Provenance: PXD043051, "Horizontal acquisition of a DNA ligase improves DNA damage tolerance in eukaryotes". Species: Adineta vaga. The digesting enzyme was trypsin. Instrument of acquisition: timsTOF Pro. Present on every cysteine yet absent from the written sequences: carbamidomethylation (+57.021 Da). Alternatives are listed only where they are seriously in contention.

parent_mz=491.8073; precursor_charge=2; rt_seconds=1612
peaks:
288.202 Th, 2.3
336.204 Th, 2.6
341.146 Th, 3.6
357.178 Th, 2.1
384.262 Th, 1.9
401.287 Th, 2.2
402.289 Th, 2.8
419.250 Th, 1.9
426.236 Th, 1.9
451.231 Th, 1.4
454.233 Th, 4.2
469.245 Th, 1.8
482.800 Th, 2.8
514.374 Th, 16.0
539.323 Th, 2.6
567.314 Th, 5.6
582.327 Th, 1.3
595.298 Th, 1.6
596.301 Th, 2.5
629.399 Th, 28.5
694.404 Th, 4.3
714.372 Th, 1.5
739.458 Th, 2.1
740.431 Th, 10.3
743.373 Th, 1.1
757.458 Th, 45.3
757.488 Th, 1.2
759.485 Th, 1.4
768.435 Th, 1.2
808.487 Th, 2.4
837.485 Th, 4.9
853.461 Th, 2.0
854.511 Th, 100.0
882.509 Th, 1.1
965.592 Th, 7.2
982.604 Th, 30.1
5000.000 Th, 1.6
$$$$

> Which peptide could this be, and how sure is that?
1. KPQDLLLR | 0.99

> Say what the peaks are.
288.202 [y2], 336.204 [b3-H2O], 341.146 [int PQD], 357.178 [int QDL], 384.262 [y3-NH3], 401.287 [y3], 419.250 [y7-NH3++], 451.231 [b4-H2O], 454.233 [int PQDL], 469.245 [b4], 482.800 [parent-H2O++], 514.374 [y4], 567.314 [int PQDLL], 582.327 [b5], 629.399 [y5], 739.458 [y6-H2O], 740.431 [y6-NH3], 757.458 [y6], 808.487 [b7], 837.485 [y7-NH3], 854.511 [y7], 982.604 [parent]

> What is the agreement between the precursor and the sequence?
The theoretical value, m/z 491.8058, yields a relative error of +3.0 ppm.

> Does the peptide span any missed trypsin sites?
It has none.

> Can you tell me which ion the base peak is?
The ion y7 gives the peak at m/z 854.511; it corresponds to the last 7 residues (PQDLLLR), charge 1+.